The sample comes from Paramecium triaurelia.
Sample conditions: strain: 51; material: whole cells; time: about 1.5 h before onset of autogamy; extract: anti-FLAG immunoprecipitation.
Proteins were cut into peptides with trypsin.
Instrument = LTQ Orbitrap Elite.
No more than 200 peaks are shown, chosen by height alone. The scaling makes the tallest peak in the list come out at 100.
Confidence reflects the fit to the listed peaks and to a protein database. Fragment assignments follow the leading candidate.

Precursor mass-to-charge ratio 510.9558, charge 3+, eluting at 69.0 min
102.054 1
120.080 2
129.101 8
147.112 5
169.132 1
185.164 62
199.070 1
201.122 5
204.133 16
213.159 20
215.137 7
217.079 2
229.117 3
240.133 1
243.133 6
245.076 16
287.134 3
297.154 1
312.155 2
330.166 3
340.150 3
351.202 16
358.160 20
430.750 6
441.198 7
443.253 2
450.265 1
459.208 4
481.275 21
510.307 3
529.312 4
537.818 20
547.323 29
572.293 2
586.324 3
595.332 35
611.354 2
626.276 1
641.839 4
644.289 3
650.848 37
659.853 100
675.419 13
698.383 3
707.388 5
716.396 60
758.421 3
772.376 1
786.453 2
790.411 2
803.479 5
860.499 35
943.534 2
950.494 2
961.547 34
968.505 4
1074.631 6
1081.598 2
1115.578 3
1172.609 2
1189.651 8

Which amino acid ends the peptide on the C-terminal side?
That is lysine (K).

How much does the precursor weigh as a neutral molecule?
M = (m/z − 1.00728) × 3 = 1529.846 Da.

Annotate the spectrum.
* 147.11 = y1
* 204.13 = y2
* 351.20 = y3
* 450.27 = y4
* 547.32 = y5
* 675.42 = y6
* 803.48 = y7
* 860.50 = y8
* 430.75 = y8^2
* 961.55 = y9
* 481.28 = y9^2
* 1074.63 = y10
* 537.82 = y10^2
* 1189.65 = y11
* 595.33 = y11^2
* 659.85 = y12^2
* 716.40 = y13^2
* 213.16 = b2
* 1081.60 = b10
* 129.10 = y1-H2O
* 786.45 = y7-NH3
* 943.53 = y9-H2O
* 529.31 = y10-NH3^2
* 586.32 = y11-H2O^2
* 650.85 = y12-H2O^2
* 707.39 = y13-H2O^2
* 185.16 = a2
* 201.12 = DL-CO internal
* 215.14 = LT internal
* 229.12 = DL internal
* 243.13 = LE internal
* 245.08 = ED internal
* 287.13 = TGQ internal
* 312.16 = DLT-H2O internal
* 330.17 = DLT internal
* 340.15 = LED-H2O internal
* 358.16 = LED internal
* 459.21 = EDLT internal
* 102.05 = imm. E
* 120.08 = imm. F

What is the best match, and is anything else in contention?
VLEDLTGQKPVFGK
Probability correct: 0.99
Competing matches: none